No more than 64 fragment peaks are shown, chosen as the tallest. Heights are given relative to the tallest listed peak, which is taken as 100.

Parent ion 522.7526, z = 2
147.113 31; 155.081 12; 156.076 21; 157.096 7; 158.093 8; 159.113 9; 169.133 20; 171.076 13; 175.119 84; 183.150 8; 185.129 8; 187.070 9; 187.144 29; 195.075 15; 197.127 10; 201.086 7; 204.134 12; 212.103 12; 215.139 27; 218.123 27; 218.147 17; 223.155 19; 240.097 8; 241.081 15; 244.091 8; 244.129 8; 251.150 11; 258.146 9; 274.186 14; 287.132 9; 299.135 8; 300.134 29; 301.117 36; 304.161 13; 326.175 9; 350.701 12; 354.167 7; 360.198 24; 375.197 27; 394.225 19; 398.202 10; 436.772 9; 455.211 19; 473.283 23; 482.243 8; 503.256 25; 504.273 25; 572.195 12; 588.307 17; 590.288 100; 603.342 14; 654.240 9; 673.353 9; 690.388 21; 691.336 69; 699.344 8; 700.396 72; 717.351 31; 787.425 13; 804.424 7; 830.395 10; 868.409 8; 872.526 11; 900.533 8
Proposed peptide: [-17.0265]-QELTSQAER (secure)
PTMs: cyclisation to pyroglutamate on the N-terminus | Chemical formula: C42H69N13O18 | Mass error: +2.2 ppm | From protein: Nuclear mitotic apparatus protein 1 (NUMA1, Q14980) | Protein positions: 1313-1321 | Organism: Homo sapiens | Neutral mass: 1043.491 Da | Stretches of unproven order: Q1-E2
Annotation: 158.093 y_1-17, 175.119 y_1, 241.081 b_2, 287.132 y_2-17, 304.161 y_2, 326.175 a_3, 354.167 b_3, 375.197 y_3, 455.211 b_4, 503.256 y_4, 590.288 y_5, 691.336 y_6, 804.424 y_7

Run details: Material from Homo sapiens was analysed. Sample details: material: cells; extract: streptavidin pull-down of biotinylated proteins. Protein cleavage by trypsin. Data were collected on Q Exactive HF. These are deconvoluted peaks, so an ion of higher charge, the precursor included, can appear at its 1+ m/z.